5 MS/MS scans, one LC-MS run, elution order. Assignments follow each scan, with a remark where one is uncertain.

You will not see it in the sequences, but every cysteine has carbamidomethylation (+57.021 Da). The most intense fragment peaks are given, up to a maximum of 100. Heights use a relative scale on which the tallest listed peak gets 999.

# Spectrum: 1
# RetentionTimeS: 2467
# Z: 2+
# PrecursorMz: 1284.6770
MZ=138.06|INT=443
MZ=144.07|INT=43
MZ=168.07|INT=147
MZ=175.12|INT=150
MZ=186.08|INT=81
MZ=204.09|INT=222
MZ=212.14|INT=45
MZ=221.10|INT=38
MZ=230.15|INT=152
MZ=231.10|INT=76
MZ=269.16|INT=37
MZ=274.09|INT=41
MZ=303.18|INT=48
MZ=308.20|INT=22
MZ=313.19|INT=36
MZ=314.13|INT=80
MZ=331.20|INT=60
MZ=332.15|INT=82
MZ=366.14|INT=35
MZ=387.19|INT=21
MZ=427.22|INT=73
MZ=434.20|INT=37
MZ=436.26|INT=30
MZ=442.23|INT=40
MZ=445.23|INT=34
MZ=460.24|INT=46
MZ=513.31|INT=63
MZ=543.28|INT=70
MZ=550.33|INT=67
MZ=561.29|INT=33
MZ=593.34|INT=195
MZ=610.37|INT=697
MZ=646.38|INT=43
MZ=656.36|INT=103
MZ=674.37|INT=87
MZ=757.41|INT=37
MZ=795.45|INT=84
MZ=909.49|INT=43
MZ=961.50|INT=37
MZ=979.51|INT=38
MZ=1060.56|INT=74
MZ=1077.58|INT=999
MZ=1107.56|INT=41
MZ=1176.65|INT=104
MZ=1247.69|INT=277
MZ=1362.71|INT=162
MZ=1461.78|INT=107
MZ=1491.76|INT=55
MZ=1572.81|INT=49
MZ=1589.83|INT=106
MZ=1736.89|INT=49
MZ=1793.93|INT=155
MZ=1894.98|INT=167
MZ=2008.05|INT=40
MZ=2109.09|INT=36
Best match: TKTETITGFQVDAVPANGQPPIQR - 99%
Modified residues: none
Precursor mass error: +2.0 ppm
Share of listed intensity explained: 80%
Precursor neutral mass: 2567.339 Da
Ions assigned:
175.12 y1
303.18 y2
513.31 y4
610.37 y5
795.45 y7
909.49 y8
1077.58 y10
1176.65 y11
1247.69 y12
1362.71 y13
1461.78 y14
1589.83 y15
1736.89 y16
1793.93 y17
1894.98 y18
2008.05 y19
2109.09 y20
230.15 b2
331.20 b3
460.24 b4
561.29 b5
674.37 b6
979.51 b9
1107.56 b10
1491.76 b14
593.34 y5-NH3
1060.56 y10-NH3
1572.81 y15-NH3
212.14 b2-H2O
313.19 b3-H2O
442.23 b4-H2O
543.28 b5-H2O
656.36 b6-H2O
757.41 b7-H2O
961.50 b9-H2O
646.38 a6
231.10 int. TE
308.20 int. PPI
314.13 int. TET-H2O
332.15 int. TET
434.20 int. TGFQ
436.26 int. QPPI
445.23 int. TETI

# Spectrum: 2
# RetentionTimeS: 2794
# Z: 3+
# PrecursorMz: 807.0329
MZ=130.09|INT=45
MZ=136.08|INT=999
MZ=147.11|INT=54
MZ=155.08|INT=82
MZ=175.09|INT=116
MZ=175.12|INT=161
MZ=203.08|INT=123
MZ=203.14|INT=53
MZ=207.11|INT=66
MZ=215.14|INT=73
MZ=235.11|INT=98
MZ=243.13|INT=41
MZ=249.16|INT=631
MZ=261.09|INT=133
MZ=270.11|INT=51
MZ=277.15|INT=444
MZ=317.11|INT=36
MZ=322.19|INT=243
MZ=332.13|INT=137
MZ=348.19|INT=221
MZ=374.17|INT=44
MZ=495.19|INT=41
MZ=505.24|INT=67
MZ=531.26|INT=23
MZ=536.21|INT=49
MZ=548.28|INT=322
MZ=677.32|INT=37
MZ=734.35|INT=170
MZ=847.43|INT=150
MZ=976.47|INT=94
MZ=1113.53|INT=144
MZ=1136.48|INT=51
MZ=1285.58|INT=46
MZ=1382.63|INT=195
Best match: IYAMEISDNPGDHELGEPEFR - 99%
Modified residues: none
Precursor mass error: -1.2 ppm
Share of listed intensity explained: 95%
Precursor neutral mass: 2418.077 Da
Ions assigned:
175.12 y1
322.19 y2
548.28 y4
677.32 y5
734.35 y6
847.43 y7
976.47 y8
1113.53 y9
1285.58 y11
1382.63 y12
277.15 b2
348.19 b3
531.26 y4-NH3
249.16 a2
155.08 int. PG
175.09 int. AM-CO
203.08 int. AM
207.11 int. YA-CO
215.14 int. EI-CO
235.11 int. YA
243.13 int. EI
261.09 int. ME
270.11 int. PGD
317.11 int. SDN
332.13 int. AME
374.17 int. MEI
495.19 int. YAME
536.21 int. PGDHE
136.08 immonium Y

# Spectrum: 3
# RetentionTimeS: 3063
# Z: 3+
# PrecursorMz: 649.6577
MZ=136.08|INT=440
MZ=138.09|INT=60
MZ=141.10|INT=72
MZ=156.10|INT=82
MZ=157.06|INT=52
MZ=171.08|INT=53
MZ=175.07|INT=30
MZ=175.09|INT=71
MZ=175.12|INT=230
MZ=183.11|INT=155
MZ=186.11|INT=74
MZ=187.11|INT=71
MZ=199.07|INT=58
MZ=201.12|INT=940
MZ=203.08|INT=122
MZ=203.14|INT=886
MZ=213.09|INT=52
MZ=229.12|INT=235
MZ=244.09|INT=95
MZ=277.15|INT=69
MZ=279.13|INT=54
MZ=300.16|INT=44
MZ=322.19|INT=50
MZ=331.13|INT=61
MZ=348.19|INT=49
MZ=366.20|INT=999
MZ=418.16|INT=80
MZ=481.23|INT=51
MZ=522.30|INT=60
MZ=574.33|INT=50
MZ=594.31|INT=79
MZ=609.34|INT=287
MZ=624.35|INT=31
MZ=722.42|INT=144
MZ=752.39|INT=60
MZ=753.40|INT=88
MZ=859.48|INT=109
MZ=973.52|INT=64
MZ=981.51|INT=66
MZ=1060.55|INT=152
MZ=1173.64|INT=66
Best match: DLQSSDQLSNHISSLFR - 99%
Modified residues: none
Precursor mass error: +1.0 ppm
Share of listed intensity explained: 39%
Precursor neutral mass: 1945.951 Da
Ions assigned:
175.12 y1
322.19 y2
522.30 y4
609.34 y5
722.42 y6
859.48 y7
973.52 y8
1060.55 y9
1173.64 y10
229.12 b2
201.12 a2
331.13 int. SDQ
348.19 int. SLF
418.16 int. QSSD

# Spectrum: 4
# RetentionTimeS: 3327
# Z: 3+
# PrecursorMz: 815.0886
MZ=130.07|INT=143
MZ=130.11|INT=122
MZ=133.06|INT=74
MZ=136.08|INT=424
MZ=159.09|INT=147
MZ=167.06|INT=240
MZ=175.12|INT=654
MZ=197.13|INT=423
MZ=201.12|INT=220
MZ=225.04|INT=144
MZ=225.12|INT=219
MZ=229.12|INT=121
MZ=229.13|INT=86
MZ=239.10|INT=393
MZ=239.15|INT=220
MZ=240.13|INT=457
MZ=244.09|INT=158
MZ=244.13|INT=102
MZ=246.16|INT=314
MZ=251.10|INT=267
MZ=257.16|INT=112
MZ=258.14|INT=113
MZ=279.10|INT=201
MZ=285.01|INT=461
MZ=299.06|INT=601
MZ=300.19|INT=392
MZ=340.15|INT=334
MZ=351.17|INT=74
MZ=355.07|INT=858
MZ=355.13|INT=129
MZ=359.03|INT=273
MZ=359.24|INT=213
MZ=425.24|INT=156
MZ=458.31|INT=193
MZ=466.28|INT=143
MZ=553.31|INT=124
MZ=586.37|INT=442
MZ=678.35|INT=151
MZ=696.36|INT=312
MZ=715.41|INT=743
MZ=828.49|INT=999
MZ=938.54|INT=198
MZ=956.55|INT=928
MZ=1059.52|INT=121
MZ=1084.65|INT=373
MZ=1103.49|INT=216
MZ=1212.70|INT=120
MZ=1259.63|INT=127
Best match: [-17.0265]-QIDLKDYEDQQKQLEQVIAR - 99%
Modified residues: cyclisation to pyroglutamate on the N-terminus
Precursor mass error: +2.0 ppm
Share of listed intensity explained: 61%
Precursor neutral mass: 2442.244 Da
Ions assigned:
175.12 y1
246.16 y2
359.24 y3
458.31 y4
586.37 y5
715.41 y6
828.49 y7
956.55 y8
1084.65 y9
1212.70 y10
225.12 b2
340.15 b3
696.36 b6
1103.49 b9
229.13 y2-NH3
938.54 y8-H2O
678.35 b6-H2O
197.13 a2
201.12 int. ID-CO
229.12 int. ID
244.09 int. DQ
244.13 int. KD
251.10 int. DY-CO
257.16 int. QK
279.10 int. DY
136.08 immonium Y

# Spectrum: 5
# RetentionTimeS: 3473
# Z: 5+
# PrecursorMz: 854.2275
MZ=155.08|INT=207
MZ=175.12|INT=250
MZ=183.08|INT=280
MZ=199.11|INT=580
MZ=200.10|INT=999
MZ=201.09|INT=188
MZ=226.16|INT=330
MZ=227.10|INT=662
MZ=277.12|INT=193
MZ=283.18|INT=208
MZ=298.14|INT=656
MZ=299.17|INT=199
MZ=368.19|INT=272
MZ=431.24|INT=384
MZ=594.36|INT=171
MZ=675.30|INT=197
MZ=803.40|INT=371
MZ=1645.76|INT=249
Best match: AQVSVFEEGAEPEAMLQVLGPKPTLPEATEDTVKEDAANR - 60%
Precursor neutral mass: 4266.101 Da
Ions assigned:
175.12 y1
431.24 y4
675.30 y6
803.40 y7
1645.76 y15
200.10 b2
299.17 b3
183.08 b2-NH3
368.19 b4-H2O
155.08 int. GP
199.11 int. PT
201.09 int. AE
226.16 int. PK
227.10 int. EP
277.12 int. FE
283.18 int. GPK
298.14 int. AEP

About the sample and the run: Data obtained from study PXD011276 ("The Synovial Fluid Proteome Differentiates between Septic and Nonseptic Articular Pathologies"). The sample was taken from Equus caballus. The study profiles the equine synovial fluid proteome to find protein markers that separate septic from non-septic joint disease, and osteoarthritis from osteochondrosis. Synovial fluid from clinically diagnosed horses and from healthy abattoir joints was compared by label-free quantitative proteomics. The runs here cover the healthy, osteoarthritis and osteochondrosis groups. Sample details: material: synovial fluid; health: healthy; collection: post mortem, abattoir; extract: ProteoMiner low-abundance protein enrichment, on-bead tryptic digest. The peptides result from digestion with trypsin. Instrument for these spectra: Q Exactive.